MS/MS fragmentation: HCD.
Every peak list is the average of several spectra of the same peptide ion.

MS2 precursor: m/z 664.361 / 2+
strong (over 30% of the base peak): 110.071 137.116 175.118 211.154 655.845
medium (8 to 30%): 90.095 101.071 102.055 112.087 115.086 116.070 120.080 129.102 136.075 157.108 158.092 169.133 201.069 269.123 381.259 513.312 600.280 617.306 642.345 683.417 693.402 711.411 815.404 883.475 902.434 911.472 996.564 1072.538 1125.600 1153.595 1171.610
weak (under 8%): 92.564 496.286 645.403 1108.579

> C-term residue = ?
Arginine (R)

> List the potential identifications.
RVGLSPTPCLER
Confidence: 0.99

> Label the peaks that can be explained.
175.118 y1 +R | 617.306 y5 | 815.404 y7 +PT | 902.434 y8 +S | 1072.538 y10 +GL | 1171.610 y11 +V | 513.312 b5 | 711.411 b7 +PT | 911.472 b9 +PC | 1153.595 b11 +LE | 157.108 y1-H2O | 158.092 y1-NH3 | 600.280 y5-NH3 | 496.286 b5-NH3 | 693.402 b7-H2O | 683.417 a7 | 883.475 a9 | 1125.600 a11 | 655.845 prec-NH3++ | 201.069 int PC | 102.055 imm E | 112.087 imm R-NH3